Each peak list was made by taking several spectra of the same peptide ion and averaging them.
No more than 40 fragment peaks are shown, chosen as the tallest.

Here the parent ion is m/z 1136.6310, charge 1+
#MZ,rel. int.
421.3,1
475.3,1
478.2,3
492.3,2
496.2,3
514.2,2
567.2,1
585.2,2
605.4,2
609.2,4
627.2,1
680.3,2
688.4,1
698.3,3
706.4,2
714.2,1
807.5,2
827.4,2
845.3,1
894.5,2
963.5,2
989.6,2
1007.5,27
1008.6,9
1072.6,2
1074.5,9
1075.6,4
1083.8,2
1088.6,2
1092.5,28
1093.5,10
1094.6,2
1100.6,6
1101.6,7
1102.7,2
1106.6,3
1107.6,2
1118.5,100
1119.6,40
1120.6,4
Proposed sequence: EISTTIAFVR
P(correct): 99%
Not ruled out: none
PTMs: none; Matched intensity: 49%; Backbone bonds with an ion: 5 of 9; Protein match: Pyruvate dehydrogenase E1 component (aceE, P0AFG8); Species: Escherichia coli
Explained peaks: {"605.4": "y5", "706.4": "y6", "807.5": "y7", "894.5": "y8", "1007.5": "y9", "698.3": "b7-H2O", "1118.5": "precursor-H2O", "1008.6": "y9 iso1"}

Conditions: The sample derives from Escherichia coli. Fragmentation method: CID. Fragment masses are of low resolution, good to about 0.5 m/z.